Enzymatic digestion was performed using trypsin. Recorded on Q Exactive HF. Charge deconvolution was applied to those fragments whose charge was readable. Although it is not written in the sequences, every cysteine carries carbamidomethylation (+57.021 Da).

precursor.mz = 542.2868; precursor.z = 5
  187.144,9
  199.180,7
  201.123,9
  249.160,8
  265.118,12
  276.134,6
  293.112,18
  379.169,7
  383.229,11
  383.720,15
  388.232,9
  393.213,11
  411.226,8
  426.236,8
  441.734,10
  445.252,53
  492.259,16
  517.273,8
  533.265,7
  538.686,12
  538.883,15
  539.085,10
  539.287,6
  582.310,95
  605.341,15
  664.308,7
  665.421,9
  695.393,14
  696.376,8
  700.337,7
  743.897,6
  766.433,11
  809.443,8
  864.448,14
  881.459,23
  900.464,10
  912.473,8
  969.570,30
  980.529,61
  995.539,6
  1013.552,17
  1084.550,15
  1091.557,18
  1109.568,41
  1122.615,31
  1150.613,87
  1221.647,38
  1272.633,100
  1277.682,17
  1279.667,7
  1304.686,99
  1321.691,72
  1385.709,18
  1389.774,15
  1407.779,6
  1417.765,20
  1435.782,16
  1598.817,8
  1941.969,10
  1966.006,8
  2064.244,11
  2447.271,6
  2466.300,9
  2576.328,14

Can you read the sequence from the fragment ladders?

The precursor ion at m/z 542.2868 carries charge 5+, so its neutral mass is 2706.398 Da.

y ions, from the C-terminus, starting at water plus a proton (19.018):
y? 388.232: +369.214 = residues not identified by this step
y? 445.252: +57.020 = G
y? 582.310: +137.058 = H
y? 695.393: +113.083 = L/I
y? 766.433: +71.040 = A
y? 881.459: +115.026 = D
y? 980.529: +99.070 = V
y? 1109.568: +129.039 = E
y? 1272.633: +163.065 = Y
y? 1385.709: +113.076 = L/I
y? 1966.006: +580.297 = residues not identified by this step
y? 2466.300: +500.294 = residues not identified by this step
Subtracting the last y ion from MH+: 241.10 = residues not identified by this step

Series: b; read from: N-terminus; start: a proton (1.007):
b? 379.169: +378.162 = residues not identified by this step
b? 492.259: +113.090 = L/I
b? 605.341: +113.082 = L/I
b? 900.464: +295.123 = residues not identified by this step
b? 1013.552: +113.088 = L/I
b? 1150.613: +137.061 = H
b? 1221.647: +71.034 = A
b? 1435.782: +214.135 = a gap that may be L/I + T (this step gives no order)
b? 1941.969: +506.187 = residues not identified by this step

Given the precursor mass, the b ion at 379.169 and the y ion at 2466.300 break bonds that are 137.06 apart: H
Given the precursor mass, the b ion at 605.341 and the y ion at 1966.006 break bonds that are 137.07 apart: H
Given the precursor mass, the b ion at 900.464 and the y ion at 1966.006 break bonds that are 158.06 apart: a gap that may be A + S, or G + T (this step gives no order)
Given the precursor mass, the b ion at 1221.647 and the y ion at 1385.709 break bonds that are 101.06 apart: T

Result: [241.10 Da]HLLH[158.06 Da]LHATLYEVDALHG[369.214 Da], incomplete where a mass is shown. I and L are not distinguished.

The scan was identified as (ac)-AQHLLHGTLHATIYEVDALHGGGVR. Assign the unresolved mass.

241.10: (ac)-AQ, 241.106 by calculation
158.06: GT, 158.069 by calculation
369.214: GGVR, 369.212 by calculation
Calculated mass 2706.399 Da; observed 2706.398 Da.

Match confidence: 99%
Fragment assignments: y12 1272.63, b12-H2O 1304.69, y6 582.31, b10 1150.61, y10 980.53, y5 445.25, y11 1109.57, b11 1221.65, a10 1122.62, y9 881.46, b13-H2O 1417.77, y11-H2O 1091.56, YE internal 293.11, y13 1385.71, b9 1013.55, b4 492.26, b13 1435.78, y8(2+) 383.72, b5 605.34, precursor-NH3(5+) 538.88, y24-H2O 2576.33, b15(2+) 864.45, y7 695.39, precursor-H2O(5+) 538.69, YE-CO internal 265.12, y8 766.43, b8 900.46, precursor-NH3(5+) iso1 539.09, b17 1941.97, b8-H2O(2+) 441.73, y23 2466.30, y4 388.23, y19 1966.01, b3 379.17, b9-H2O 995.54, a13 1407.78, precursor-NH3(5+) iso2 539.29